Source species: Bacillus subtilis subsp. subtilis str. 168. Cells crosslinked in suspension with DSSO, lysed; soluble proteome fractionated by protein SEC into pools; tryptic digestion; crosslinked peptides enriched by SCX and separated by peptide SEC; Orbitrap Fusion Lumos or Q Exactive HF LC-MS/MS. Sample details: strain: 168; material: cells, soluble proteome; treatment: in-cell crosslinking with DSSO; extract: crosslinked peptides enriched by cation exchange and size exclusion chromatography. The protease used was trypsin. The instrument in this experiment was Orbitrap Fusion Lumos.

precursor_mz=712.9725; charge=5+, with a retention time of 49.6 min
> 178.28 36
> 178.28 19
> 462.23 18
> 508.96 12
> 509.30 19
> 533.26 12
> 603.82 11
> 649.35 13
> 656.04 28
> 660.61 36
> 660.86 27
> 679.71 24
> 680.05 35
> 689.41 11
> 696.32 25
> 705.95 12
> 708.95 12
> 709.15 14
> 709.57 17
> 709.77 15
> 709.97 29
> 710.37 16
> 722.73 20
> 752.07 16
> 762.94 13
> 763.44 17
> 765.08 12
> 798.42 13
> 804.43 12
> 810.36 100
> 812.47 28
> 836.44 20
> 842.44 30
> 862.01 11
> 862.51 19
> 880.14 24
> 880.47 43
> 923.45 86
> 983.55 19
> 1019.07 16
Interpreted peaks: 533.26 (y5) | 696.32 (y6) | 810.36 (y7) | 923.45 (y8) | 462.23 (y8(2+)) | 689.41 (b12(2+)) | 762.94 (b13(2+)) | 508.96 (b13(3+)) | 812.47 (b14(2+)) | 862.01 (b15(2+)) | 983.55 (b18(2+)) | 656.04 (b18(3+)) | 1019.07 (b19(2+)) | 679.71 (b19(3+)) | 722.73 (b20(3+)) | 804.43 (b23(3+)) | 842.44 (b24(3+)) | 880.14 (b25(3+)) | 709.57 (precursor-NH3(5+)) | 509.30 (b13(3+) 13C) | 680.05 (b19(3+) 13C) | 709.77 (precursor-NH3(5+) 13C) | 709.97 (precursor-NH3(5+) 13C2) | 763.44 (b13(2+) 13C) | 862.51 (b15(2+) 13C) | 880.47 (b25(3+) 13C)
Peptide call: IPVDKLPHLQHVFVVGGEAESGTNIINYDEAAK (prob. 0.90)
Modifications: none
Chemical formula: C160H250N42O50
Calculated mass: 3559.8311 Da
Precursor mass error: -1.4 ppm
Matched intensity: 73%
Cleavages seen: 13 of 32
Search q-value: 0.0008
Organism: Bacillus subtilis
Stretches of unproven order: I1-V12, G16-E18, S21-T23, D29-K33